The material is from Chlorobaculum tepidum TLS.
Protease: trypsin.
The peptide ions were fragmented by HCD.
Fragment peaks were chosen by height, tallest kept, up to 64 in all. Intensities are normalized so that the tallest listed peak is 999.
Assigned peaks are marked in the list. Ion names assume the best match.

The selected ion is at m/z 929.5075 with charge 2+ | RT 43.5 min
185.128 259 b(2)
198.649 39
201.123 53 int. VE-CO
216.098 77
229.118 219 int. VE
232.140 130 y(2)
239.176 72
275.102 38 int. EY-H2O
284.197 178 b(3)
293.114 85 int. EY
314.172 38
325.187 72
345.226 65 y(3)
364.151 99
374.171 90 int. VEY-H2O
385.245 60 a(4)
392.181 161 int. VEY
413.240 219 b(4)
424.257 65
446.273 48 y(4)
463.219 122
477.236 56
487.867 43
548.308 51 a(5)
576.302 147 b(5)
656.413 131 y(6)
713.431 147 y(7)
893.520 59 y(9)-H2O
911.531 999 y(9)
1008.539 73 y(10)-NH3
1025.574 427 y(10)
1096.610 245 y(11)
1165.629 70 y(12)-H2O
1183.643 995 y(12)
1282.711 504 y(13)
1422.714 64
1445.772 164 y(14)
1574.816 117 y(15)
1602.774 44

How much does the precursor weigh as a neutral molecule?
Neutral mass: 1857.000 Da; formula: (m/z − 1.00728) × 2.

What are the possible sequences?
AIVEYVSANPTGPLTIGR
Confidence: 99%
Alternatives: none close

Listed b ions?
b2, b3, b4 and b5.

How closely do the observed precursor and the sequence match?
The calculated m/z is 929.5071, so the error is +0.4 ppm.